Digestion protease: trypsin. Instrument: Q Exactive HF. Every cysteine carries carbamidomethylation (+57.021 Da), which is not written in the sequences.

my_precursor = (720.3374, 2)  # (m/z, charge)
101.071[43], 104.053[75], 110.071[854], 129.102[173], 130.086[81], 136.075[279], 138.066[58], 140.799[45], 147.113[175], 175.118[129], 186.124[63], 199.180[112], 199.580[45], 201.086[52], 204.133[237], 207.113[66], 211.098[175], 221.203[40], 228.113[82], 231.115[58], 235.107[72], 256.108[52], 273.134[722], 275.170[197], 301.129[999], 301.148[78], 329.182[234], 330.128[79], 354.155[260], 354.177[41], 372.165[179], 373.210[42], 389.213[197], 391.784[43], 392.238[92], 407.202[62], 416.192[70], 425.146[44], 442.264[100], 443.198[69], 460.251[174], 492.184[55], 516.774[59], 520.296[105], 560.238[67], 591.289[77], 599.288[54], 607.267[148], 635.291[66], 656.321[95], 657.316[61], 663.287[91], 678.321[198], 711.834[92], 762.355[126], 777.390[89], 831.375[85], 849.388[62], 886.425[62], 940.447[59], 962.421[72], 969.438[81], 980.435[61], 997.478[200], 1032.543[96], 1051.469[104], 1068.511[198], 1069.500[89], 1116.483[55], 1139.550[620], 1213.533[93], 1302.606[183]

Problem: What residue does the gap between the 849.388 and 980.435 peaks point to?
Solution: The separation is 131.047, consistent with methionine (M) at residue mass 131.040.

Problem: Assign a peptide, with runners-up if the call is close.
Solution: HYAAGYVSMANAGK
Estimated confidence: secure
Other candidates: none

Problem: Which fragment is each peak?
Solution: 104.05 imm(M) | 110.07 imm(H) | 129.10 y1-H2O | 130.09 y1-NH3 | 136.08 imm(Y) | 147.11 y1 | 186.12 y2-H2O | 204.13 y2 | 207.11 YA-CO internal | 235.11 YA internal | 273.13 a2 | 275.17 y3 | 301.13 b2 | 354.16 b3-H2O | 372.17 b3 | 389.21 y4 | 416.19 b8-H2O++ | 443.20 b4 | 460.25 y5 | 591.29 y6 | 635.29 a6 | 663.29 b6 | 678.32 y7 | 762.36 b7 | 777.39 y8 | 831.38 b8-H2O | 849.39 b8 | 940.45 y9 | 962.42 b9-H2O | 980.44 b9 | 997.48 y10 | 1051.47 b10 | 1068.51 y11 | 1139.55 y12 | 1302.61 y13

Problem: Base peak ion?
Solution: m/z 301.129 is assigned as b2, that is, the first 2 residues (HY), charge 1+.